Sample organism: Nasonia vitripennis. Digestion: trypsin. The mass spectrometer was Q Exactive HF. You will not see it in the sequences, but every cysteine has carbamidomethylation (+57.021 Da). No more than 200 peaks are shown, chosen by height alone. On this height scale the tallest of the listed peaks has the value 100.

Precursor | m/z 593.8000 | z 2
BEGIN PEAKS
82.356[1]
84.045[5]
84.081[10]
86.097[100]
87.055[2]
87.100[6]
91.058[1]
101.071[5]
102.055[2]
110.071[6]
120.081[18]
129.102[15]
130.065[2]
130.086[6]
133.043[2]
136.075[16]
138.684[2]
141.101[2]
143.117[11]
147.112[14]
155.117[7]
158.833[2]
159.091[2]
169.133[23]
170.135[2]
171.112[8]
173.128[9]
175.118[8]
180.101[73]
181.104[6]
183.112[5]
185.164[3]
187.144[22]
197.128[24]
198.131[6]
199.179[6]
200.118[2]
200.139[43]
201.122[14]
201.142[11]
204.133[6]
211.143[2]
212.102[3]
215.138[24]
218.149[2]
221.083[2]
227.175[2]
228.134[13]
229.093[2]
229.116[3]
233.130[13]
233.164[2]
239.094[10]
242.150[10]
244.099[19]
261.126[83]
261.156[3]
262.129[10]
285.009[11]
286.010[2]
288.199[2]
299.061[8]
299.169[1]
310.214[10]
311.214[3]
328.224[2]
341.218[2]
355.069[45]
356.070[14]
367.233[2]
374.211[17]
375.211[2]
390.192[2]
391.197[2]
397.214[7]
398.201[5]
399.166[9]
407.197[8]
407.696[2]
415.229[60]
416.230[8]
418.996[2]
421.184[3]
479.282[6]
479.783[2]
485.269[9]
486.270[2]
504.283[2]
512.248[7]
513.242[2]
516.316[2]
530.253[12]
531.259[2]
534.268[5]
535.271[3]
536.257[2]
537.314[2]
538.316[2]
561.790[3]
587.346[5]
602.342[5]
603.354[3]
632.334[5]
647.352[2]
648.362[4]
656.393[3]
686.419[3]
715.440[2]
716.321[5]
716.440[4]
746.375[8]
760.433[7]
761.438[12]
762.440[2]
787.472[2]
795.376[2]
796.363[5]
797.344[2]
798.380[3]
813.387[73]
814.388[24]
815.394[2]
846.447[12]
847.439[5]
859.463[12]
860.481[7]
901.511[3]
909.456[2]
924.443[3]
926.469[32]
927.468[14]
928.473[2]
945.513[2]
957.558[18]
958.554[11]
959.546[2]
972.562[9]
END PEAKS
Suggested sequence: IM(+15.99)LPWDPNGK (prob. 0.99)
Modifications: oxidation on M2 | Elemental formula: C54H83N13O15S | Theoretical neutral mass: 1185.5852 Da | Mass error: +0.2 ppm | Backbone bonds with an ion: 6 of 9 | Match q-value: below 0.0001 | Species: Nasonia vitripennis | Measured neutral mass: 1185.585 Da
What each peak is: 86.097 is imm(L/I); 261.126 is b2+; 813.387 is y7+; 415.229 is y4+; 926.469 is y8+; 814.388 is y7+ iso1; 197.128 is b2-CH4SO+; 374.211 is b3+; 129.102 is y1-H2O+; 927.468 is y8+ iso1; 147.112 is y1+; 233.130 is a2+; 530.253 is y5+; 84.081 is imm(K-NH3); 310.214 is b3-CH4SO+; 262.129 is b2+ iso1; 399.166 is int. PWD; 407.197 is y7++; 416.230 is y4+ iso1; 512.248 is y5-H2O+; 198.131 is b2-CH4SO+ iso1; 130.086 is y1-NH3+; 87.100 is imm(L/I) iso1; 204.133 is y2+; 398.201 is y4-NH3+; 796.363 is y7-NH3+; 311.214 is b3-CH4SO+ iso1; 795.376 is y7-H2O+; 407.696 is y7++ iso1; 815.394 is y7+ iso2; 87.055 is imm(N); 159.091 is imm(W); 375.211 is b3+ iso1; 928.473 is y8+ iso2; 531.259 is y5+ iso1
Likely co-fragmented peptide: AGIVCVALLDR/2 at m/z 593.83, with 175.118 is y1+; 242.150 is b3+; 341.218 is b4+; 516.316 is y4+; 587.346 is y5+; 686.419 is y6+; 846.447 is y7+; 945.513 is y8+